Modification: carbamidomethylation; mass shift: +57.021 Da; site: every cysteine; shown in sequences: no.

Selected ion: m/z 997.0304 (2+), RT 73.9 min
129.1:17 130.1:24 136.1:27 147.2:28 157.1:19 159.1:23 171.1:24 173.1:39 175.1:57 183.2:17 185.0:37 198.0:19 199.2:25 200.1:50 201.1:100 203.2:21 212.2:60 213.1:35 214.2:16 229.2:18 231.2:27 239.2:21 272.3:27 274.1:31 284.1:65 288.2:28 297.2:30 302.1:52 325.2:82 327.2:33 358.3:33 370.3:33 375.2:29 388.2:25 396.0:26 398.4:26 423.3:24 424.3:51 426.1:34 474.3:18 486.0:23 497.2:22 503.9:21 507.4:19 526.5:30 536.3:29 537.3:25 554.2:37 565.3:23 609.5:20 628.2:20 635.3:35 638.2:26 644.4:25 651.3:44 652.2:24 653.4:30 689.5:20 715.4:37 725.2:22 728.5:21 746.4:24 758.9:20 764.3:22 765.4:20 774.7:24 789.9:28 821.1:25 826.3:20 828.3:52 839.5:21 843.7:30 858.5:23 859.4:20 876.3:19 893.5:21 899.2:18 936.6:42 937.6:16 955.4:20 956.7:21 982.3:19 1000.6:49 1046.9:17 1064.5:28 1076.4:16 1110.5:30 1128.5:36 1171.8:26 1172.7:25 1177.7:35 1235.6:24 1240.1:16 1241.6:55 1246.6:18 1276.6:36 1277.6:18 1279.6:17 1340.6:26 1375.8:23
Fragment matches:
  175.1 y(1) +R
  272.3 y(2) +P
  715.4 y(6)
  828.3 y(7) +L
  1000.6 y(9) +GD
  1128.5 y(10) +Q
  1241.6 y(11) +L
  1340.6 y(12) +V
  129.1 b(2) +AG
  327.2 b(4) +TP
  554.2 b(6) +NI
  653.4 b(7) +V
  1375.8 b(14)
  157.1 y(1)-H2O
  212.2 b(3)-H2O
  423.3 b(5)-H2O
  424.3 b(5)-NH3
  536.3 b(6)-H2O
  635.3 b(7)-H2O
Best hit: AGTPNIVVLQGDLPAM(ox)QPR [0.99]
Formula: C86H145N25O27S
Calculated monoisotopic mass: 1992.0462 Da
Error: +0.0 ppm
Bonds covered: 12 of 18
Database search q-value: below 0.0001
Stretches of unproven order: A1-G2, T3-P4, N5-I6, G11-D12, A15-Q17

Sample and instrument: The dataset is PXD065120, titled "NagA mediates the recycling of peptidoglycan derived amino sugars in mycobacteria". Sample: Mycolicibacterium smegmatis. Experimental condition: material: whole cells; medium: Middlebrook 7H9; time: mid-exponential phase (OD600 0.8); genotype: nagA deletion mutant. Digestion enzyme: trypsin. The mass spectrometer used for acquisition was Orbitrap Fusion. Expect fragment mass errors of up to 0.5 m/z.